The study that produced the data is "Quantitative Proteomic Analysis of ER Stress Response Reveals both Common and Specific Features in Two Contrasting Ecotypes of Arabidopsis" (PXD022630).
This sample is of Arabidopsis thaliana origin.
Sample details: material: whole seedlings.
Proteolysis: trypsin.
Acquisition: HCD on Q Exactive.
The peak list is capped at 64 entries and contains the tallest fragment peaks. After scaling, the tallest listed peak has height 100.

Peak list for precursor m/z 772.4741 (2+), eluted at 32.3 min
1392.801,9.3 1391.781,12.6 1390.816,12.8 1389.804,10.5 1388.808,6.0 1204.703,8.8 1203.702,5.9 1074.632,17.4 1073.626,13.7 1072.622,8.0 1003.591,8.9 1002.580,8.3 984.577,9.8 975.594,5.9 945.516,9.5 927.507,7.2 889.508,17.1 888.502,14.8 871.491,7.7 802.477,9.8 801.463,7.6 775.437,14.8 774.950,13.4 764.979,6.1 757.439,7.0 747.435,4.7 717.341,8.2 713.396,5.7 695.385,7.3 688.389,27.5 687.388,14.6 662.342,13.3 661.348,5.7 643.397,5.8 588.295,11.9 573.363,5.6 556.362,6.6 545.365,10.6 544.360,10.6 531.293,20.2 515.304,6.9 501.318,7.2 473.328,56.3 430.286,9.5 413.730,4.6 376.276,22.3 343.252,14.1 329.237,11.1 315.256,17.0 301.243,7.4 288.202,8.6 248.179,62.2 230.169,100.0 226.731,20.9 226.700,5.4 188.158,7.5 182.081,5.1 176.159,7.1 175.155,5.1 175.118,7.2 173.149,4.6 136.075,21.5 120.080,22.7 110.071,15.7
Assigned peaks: y1 376.28, y2 473.33, y3 544.36, b1 343.25, b2 430.29, b3 501.32, b5 687.39, a1 315.26, tag ion 230.17
Suggested sequence: [+229.1629]-ISAADLSLAPK[+229.1629]
Probability: 0.99
Alternative assignments: n/a
Chemical formula: C64[13C]8H124N14[15N]2O20
Monoisotopic mass: 1542.9387 Da
Explained intensity: 29%
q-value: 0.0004
Neutral mass: 1542.934 Da
Stretches of unproven order: A4-D5, L6-L8